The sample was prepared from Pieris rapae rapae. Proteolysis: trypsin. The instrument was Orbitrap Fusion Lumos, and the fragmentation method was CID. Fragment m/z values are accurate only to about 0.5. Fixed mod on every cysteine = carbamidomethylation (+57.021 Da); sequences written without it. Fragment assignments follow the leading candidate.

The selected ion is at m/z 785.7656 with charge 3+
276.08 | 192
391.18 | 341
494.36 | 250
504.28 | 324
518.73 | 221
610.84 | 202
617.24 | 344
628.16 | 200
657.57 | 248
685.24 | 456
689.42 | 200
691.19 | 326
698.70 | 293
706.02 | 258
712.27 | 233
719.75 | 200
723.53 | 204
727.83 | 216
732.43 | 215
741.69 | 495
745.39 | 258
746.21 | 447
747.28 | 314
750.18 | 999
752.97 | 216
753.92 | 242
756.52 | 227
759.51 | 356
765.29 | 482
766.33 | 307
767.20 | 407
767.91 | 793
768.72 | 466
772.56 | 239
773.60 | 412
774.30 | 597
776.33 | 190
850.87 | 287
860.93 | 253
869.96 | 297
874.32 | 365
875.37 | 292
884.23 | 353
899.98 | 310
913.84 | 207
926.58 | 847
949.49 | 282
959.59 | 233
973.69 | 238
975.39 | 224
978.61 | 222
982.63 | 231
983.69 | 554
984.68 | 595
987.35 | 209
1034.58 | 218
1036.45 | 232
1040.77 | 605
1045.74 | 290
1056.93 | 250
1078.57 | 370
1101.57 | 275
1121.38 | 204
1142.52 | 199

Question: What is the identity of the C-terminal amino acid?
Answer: Arginine, i.e. R.

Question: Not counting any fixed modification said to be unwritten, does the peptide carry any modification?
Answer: No, none.

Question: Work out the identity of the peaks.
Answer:
- y2+ +TR, 276.08
- y3+ +D, 391.18
- y4+ +L, 504.28
- y5+ +I, 617.24
- y6+ +E, 746.21
- y7+ +Q, 874.32
- y8+ +L, 987.35
- y8++, 494.36
- y9+ +N, 1101.57
- y11++ +VI, 657.57
- y15++, 899.98
- y18++ +TPA, 1034.58
- y19++ +S, 1078.57
- y20++ +S, 1121.38
- b12++, 628.16
- b13++ +N, 685.24
- b14++ +L, 741.69
- b16++ +QE, 869.96
- b17++ +I, 926.58
- b19++ +LD, 1040.77
- b14-H2O++, 732.43
- b16-H2O++, 860.93

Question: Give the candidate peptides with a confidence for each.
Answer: ISSTPATRLDVINLQEILDTR (99%)

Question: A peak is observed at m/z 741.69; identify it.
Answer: mz=741.69; ion=b14++; description=the first 14 residues (ISSTPATRLDVINL), charge 2+

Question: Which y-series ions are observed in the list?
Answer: y2, y3, y4, y5, y6, y7, y8, y9, y11, y15, y18, y19 and y20.